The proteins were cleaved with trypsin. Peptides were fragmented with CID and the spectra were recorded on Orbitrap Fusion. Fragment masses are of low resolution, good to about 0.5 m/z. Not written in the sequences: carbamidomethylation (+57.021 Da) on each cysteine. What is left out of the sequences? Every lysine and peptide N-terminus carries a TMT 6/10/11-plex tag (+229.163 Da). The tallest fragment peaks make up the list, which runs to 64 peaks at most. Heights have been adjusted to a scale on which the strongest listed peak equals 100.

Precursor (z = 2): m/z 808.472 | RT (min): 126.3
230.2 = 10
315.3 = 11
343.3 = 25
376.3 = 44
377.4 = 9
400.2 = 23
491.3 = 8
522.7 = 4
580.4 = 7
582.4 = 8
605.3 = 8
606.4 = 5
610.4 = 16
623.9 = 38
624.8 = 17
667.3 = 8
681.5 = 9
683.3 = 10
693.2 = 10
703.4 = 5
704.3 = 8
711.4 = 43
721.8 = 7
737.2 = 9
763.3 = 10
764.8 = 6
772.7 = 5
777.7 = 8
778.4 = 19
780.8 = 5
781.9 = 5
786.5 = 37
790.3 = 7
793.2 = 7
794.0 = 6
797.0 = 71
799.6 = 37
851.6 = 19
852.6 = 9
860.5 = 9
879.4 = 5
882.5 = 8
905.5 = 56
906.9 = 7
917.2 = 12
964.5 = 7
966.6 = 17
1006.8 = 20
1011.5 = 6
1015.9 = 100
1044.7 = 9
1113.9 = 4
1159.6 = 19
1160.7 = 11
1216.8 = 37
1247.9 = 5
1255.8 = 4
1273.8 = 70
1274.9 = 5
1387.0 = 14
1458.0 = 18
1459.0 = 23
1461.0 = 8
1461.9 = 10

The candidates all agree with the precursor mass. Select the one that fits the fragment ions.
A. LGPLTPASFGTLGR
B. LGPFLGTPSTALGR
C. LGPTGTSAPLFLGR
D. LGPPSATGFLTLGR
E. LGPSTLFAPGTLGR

A, that is, LGPLTPASFGTLGR. b and y ions matched: 12 for A, 4 for B, 7 for C, 6 for D and 5 for E.

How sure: 99%
Annotated peaks: 1273.8: y13, 905.5: y9, 711.4: b5, 1216.8: y12, 799.6: prec-H2O(2+), 343.3: b1, 400.2: b2, 1006.8: y10, 851.6: a7, 966.6: b8, 610.4: b4, 315.3: a1, 737.2: y7, 582.4: a4, 879.4: b7, 1274.9: y13 13C, 1255.8: y13-H2O